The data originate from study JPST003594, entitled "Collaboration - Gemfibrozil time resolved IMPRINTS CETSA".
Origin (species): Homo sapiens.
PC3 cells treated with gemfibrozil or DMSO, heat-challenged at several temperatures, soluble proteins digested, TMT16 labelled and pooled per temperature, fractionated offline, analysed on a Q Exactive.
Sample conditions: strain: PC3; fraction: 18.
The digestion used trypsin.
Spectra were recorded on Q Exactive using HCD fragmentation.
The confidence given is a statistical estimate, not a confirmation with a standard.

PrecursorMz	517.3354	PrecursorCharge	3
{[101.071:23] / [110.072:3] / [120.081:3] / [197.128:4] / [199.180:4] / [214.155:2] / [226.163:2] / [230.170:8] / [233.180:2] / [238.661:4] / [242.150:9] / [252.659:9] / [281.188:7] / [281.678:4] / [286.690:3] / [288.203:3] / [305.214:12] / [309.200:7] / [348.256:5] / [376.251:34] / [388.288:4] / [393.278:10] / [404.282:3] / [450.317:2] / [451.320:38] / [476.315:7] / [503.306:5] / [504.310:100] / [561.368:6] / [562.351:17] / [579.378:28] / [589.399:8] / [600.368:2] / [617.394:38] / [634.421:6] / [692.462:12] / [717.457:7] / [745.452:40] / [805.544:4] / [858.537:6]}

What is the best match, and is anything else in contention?
(tmtpro)-AQLQLLQK(tmtpro)
Estimated confidence: very high, 99%

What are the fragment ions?
imm. Q (101.071), internal-QL-CO (214.155), y(1)++ (226.163), internal-QL (242.150), y(2)-NH3++ (281.678), intact tag (305.214), a(1) (348.256), b(1) (376.251), y(1) (451.320), a(2) (476.315), b(2) (504.310), y(2)-H2O (561.368), y(2)-NH3 (562.351), y(2) (579.378), a(3) (589.399), b(3)-NH3 (600.368), b(3) (617.394), y(3) (692.462), a(4) (717.457), b(4) (745.452), y(4) (805.544), b(5) (858.537)